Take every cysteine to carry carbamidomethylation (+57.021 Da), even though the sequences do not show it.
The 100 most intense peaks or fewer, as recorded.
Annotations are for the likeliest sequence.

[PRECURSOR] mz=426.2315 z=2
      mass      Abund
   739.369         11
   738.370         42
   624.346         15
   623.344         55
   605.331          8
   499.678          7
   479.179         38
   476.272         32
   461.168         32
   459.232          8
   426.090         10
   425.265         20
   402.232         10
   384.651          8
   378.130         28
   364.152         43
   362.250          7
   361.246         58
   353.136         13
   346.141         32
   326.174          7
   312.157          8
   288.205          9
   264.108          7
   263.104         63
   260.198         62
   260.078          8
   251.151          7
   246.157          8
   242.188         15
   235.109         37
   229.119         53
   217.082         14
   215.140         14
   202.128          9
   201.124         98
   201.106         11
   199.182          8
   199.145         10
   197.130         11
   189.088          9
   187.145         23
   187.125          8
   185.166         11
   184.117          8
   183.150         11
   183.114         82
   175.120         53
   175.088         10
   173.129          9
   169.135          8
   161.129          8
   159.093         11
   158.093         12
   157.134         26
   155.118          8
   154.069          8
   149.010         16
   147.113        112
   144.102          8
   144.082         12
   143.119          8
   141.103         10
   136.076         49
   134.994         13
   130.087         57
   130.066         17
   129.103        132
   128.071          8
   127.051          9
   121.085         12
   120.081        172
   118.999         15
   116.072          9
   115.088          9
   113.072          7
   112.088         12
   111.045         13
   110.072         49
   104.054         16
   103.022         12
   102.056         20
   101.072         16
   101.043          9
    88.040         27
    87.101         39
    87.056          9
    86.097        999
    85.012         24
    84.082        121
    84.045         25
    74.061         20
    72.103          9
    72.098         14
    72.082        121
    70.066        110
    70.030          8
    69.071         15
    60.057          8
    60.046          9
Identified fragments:
- y1, 147.113
- y2, 260.198
- y3, 361.246
- y4, 476.272
- y5, 623.344
- y6, 738.370
- b2, 229.119
- y1-H2O, 129.103
- y1-NH3, 130.087
- y2-H2O, 242.188
- y5-H2O, 605.331
- a2, 201.124
- internal-TL-CO, 187.145
- internal-DT-CO, 189.088
- internal-TL-H2O, 197.130
- internal-TL, 215.140
- internal-DT, 217.082
- internal-DF-CO, 235.109
- internal-DF, 263.104
- internal-FDT-H2O, 346.141
- internal-FDT, 364.152
- internal-DFD, 378.130
- internal-DFDT, 479.179
- T immonium, 74.061
- K-NH3 immonium, 84.082
- L/I immonium, 86.097
- D immonium, 88.040
- F immonium, 120.081
- L/I immonium 13C, 87.101
- F immonium 13C, 121.085
- a2 13C, 202.128
- internal-DF 13C, 264.108
- y3 13C, 362.250
- y5 13C, 624.346
- y6 13C, 739.369
Peptide call: LDFDTLK [99%]
Mods: none
Calculated monoisotopic mass: 850.4436 Da
Error: +5.6 ppm
Share of listed intensity explained: 68%
Bond coverage: 6 of 6
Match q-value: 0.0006
Measured neutral mass: 850.448 Da
Order taken from the database: none

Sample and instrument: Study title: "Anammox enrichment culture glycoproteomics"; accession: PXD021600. The study covers Candidatus Kuenenia stuttgartensis and Candidatus Brocadia sapporoensis. Conditions of this sample: material: enrichment culture biomass. Peptides were generated by digestion with trypsin. Instrument: Q Exactive, HCD.